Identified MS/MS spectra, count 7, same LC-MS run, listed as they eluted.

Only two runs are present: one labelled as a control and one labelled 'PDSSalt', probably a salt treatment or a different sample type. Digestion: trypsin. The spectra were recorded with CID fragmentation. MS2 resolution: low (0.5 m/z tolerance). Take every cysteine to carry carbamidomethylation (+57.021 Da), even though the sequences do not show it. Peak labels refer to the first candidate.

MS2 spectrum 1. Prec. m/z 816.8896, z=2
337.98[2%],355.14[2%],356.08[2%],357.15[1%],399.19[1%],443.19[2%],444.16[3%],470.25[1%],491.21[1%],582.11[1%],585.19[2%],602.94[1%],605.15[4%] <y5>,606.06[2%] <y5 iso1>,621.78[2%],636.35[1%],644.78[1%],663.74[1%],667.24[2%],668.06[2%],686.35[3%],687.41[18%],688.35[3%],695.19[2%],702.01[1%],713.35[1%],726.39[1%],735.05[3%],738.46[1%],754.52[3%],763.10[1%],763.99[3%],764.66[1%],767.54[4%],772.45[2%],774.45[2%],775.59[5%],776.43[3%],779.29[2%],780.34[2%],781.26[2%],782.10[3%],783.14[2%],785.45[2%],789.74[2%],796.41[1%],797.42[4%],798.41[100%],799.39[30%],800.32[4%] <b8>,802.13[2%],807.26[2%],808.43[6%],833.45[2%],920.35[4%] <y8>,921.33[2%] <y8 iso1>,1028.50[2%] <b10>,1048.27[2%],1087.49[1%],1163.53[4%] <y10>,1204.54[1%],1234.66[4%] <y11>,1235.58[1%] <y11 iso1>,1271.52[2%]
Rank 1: ADIVADQSDINEQSK
Assignment confidence: highly likely
Not ruled out: none found
Theoretical neutral mass: 1631.7639 Da | Bonds covered: 5 of 14 | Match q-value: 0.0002

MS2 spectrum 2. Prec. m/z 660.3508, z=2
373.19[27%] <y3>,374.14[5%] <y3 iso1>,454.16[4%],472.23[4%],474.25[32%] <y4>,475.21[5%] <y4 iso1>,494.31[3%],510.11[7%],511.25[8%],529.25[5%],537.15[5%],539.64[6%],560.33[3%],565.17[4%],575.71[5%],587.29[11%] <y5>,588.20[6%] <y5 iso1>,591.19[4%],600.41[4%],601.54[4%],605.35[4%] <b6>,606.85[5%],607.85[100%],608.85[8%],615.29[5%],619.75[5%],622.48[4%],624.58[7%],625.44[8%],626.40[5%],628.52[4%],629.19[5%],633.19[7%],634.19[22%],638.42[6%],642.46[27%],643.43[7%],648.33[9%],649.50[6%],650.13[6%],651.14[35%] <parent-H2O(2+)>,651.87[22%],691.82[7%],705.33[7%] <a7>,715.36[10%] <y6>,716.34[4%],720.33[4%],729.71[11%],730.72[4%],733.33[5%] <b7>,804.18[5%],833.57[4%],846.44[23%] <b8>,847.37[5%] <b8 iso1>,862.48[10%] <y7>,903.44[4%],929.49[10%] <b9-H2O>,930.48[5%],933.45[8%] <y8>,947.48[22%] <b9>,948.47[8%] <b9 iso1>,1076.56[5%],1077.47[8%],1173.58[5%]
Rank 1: LDSAAFQLTPTR
Assignment confidence: almost certain
Not ruled out: none found
Theoretical neutral mass: 1318.6881 Da | Bonds covered: 6 of 11 | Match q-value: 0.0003

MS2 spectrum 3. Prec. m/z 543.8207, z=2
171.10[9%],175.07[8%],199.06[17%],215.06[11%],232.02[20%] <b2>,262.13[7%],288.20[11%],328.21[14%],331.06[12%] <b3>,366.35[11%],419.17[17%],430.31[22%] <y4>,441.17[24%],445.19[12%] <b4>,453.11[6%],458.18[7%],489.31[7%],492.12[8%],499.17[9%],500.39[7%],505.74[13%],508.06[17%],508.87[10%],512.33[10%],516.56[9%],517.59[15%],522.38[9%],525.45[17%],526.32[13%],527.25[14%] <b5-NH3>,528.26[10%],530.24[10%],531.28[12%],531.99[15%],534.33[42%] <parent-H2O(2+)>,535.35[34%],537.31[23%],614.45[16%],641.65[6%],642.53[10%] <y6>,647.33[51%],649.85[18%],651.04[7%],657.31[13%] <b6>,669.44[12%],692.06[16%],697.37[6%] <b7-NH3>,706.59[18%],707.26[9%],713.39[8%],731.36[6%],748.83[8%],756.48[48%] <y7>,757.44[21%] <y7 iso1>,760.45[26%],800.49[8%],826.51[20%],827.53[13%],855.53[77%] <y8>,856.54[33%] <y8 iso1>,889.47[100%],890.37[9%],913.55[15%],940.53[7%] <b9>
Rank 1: ACVNVLGLLK
Assignment confidence: almost certain
Not ruled out: none found
Theoretical neutral mass: 1085.6267 Da | Bonds covered: 5 of 9 | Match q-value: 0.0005

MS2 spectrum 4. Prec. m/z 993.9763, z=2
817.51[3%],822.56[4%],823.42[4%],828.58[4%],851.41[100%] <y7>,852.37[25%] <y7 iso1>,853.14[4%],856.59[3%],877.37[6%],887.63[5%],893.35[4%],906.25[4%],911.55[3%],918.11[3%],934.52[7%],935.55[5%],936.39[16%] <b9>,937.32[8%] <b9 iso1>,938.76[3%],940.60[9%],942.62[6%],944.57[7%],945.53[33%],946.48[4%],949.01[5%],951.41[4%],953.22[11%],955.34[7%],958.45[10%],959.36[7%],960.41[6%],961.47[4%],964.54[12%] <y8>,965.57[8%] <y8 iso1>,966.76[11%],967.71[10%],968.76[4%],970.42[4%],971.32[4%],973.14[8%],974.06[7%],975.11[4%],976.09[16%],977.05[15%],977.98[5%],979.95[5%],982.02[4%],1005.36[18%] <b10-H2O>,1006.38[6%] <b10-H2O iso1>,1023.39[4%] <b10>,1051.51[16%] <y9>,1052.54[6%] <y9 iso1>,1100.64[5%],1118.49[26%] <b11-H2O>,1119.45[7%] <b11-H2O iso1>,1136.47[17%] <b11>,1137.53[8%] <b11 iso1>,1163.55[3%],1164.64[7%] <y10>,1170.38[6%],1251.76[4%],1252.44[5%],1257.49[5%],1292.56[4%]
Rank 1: VMADDYGALSIPQDIHEI
Assignment confidence: highly likely
Not ruled out: none found
Theoretical neutral mass: 1985.9404 Da | Bonds covered: 4 of 17 | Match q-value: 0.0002

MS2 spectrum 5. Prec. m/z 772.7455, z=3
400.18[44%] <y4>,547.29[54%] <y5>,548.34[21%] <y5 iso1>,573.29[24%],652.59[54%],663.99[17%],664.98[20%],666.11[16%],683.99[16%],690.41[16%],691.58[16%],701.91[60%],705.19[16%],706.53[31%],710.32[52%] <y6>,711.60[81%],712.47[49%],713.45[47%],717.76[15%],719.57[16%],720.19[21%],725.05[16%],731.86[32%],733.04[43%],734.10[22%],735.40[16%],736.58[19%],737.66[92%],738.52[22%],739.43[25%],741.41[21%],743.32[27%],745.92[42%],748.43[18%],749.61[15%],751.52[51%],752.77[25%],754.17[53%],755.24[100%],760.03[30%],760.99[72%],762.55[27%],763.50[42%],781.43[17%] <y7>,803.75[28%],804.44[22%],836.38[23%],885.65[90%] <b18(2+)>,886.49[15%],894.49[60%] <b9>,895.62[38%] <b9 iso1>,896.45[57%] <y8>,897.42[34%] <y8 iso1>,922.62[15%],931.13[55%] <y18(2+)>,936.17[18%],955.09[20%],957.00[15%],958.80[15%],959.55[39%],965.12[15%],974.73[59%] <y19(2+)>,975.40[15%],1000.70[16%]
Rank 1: GVLVSPVLEPGATTVDAYFPAGR
Assignment confidence: highly likely
Not ruled out: none found
Theoretical neutral mass: 2315.2161 Da | Bonds covered: 8 of 22 | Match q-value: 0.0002

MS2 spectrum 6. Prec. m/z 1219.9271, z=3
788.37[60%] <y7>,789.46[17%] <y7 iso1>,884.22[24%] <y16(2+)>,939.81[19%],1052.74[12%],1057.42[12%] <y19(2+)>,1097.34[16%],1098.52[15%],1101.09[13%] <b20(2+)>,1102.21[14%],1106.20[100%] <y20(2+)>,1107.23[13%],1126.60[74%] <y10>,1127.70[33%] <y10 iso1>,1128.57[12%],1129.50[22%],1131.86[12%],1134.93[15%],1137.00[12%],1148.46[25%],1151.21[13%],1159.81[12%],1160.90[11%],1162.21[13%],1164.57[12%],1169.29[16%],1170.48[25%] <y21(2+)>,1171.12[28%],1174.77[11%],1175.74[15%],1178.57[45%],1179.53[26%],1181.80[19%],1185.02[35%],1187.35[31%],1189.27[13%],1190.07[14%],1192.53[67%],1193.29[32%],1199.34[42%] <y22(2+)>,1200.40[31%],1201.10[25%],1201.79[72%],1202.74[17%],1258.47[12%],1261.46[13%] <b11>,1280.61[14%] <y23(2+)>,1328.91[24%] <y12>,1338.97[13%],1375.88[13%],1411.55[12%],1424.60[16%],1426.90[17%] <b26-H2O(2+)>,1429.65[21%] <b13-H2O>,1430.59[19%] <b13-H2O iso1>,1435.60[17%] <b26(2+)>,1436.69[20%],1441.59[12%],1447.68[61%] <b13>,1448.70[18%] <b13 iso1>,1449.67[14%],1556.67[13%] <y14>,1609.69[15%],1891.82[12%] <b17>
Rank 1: TLIYSSTCATYGEPDTMPIVETTPQIPINPYGK
Assignment confidence: highly likely
Not ruled out: none found
Theoretical neutral mass: 3656.7630 Da | Bonds covered: 11 of 32 | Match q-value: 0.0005

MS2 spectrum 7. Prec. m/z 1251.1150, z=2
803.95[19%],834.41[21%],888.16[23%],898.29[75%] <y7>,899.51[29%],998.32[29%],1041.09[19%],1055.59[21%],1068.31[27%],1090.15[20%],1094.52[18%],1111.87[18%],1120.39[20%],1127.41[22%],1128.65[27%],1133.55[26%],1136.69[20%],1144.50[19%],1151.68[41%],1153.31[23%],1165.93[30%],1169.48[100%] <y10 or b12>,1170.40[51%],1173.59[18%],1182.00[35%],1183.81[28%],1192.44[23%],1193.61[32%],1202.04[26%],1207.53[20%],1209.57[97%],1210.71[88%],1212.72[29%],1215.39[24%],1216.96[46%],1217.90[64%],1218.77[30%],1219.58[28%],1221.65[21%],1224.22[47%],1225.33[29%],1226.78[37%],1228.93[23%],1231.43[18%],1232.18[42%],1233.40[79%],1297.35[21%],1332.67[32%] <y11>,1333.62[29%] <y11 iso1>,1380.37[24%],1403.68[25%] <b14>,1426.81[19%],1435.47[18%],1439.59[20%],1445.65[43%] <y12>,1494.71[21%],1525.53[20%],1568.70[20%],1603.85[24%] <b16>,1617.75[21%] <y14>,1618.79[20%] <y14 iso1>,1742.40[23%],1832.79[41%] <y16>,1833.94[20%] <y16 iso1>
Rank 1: LGVGDNITNGDLYATVFENTLM(+15.99)K
Assignment confidence: highly likely
Not ruled out: none found
Theoretical neutral mass: 2500.2156 Da | Bonds covered: 6 of 22 | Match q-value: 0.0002